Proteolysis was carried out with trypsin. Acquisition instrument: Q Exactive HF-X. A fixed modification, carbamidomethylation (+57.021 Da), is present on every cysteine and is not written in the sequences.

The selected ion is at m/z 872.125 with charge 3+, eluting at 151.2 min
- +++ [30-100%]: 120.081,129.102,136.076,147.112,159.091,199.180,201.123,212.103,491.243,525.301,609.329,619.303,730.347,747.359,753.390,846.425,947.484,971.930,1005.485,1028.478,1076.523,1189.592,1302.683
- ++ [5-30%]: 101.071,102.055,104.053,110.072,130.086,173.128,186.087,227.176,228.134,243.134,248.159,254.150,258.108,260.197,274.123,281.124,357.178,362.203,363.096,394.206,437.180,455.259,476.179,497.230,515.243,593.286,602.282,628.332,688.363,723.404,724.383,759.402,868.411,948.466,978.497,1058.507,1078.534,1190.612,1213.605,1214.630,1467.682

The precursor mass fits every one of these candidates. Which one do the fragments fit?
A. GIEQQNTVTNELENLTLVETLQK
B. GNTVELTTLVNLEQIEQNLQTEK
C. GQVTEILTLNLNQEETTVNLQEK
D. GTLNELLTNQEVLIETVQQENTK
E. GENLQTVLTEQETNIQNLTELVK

Result: D, GTLNELLTNQEVLIETVQQENTK.

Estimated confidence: almost certain, 99%
Matched peaks: 147.112 is y1 +K; 248.159 is y2 +T; 362.203 is y3 +N; 491.243 is y4 +E; 619.303 is y5 +Q; 747.359 is y6 +Q; 846.425 is y7 +V; 947.484 is y8 +T; 1076.523 is y9 +E; 1189.592 is y10 +I; 1302.683 is y11 +L; 515.243 is b5; 628.332 is b6 +L; 1213.605 is b11; 129.102 is y1-H2O; 130.086 is y1-NH3; 602.282 is y5-NH3; 1058.507 is y9-H2O; 254.150 is b3-H2O; 497.230 is b5-H2O; 723.404 is b7-H2O; 724.383 is b7-NH3; 357.178 is int. LNE; 101.071 is Q immonium; 102.055 is E immonium